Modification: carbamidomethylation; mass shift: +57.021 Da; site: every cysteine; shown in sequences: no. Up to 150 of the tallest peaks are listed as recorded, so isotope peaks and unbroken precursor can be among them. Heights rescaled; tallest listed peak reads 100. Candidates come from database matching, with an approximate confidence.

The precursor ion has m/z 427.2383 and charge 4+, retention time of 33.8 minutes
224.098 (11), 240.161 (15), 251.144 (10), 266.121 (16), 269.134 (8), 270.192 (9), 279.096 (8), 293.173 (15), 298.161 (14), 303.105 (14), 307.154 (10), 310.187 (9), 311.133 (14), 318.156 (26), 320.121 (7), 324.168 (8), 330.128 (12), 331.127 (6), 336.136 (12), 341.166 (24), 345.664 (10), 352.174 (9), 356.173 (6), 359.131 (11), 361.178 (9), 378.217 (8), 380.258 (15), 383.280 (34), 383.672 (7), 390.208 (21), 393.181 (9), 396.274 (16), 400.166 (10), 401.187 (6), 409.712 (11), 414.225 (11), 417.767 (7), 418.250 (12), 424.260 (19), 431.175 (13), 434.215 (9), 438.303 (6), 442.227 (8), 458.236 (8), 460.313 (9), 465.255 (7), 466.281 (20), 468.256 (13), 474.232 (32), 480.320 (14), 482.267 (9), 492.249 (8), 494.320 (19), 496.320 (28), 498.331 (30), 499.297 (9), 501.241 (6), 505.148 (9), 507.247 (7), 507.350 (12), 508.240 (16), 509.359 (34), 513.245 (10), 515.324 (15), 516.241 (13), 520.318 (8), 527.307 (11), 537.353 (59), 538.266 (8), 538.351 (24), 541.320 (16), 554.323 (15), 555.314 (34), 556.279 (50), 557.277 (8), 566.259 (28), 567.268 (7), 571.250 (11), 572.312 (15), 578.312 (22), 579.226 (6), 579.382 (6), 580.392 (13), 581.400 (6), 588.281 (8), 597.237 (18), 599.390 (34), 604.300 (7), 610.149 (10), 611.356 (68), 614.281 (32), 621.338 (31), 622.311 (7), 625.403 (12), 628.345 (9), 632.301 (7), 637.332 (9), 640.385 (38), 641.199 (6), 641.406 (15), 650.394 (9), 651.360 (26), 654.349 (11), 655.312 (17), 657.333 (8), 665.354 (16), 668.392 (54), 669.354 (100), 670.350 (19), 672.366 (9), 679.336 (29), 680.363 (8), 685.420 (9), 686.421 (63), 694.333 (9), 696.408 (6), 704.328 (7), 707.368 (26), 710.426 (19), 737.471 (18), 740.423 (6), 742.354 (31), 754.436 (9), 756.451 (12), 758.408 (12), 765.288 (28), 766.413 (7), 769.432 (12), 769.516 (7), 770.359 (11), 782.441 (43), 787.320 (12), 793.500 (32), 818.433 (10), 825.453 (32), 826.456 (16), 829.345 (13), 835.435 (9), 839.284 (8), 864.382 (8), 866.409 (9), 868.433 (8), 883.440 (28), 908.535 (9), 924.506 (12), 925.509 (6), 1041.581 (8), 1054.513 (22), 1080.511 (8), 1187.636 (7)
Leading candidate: LLRPGMNVDVDVHLK
ID confidence: almost certain
Precursor error: -6.1 ppm
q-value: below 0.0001
Precursor neutral mass: 1704.924 Da
Order not fixed by the main ion series: L1-R3, P4-G5, V12-K15
Annotated peaks: 611.356 [y5]; 537.353 [b5]; 668.392 [b6]; 782.441 [b7]; 383.280 [b3]; 509.359 [a5]; 825.453 [y7]; 496.320 [y4]; 651.360 [b6-NH3]; 710.426 [y6]; 826.456 [y7 M+1]; 924.506 [y8]; 650.394 [b6-H2O]; 520.318 [b5-NH3]; 925.509 [y8 M+1]

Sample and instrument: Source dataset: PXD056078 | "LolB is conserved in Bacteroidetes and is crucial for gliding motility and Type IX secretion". Source species: Flavobacterium johnsoniae. Proteins were proteolysed with trypsin. Mass spectrometer used: timsTOF Pro.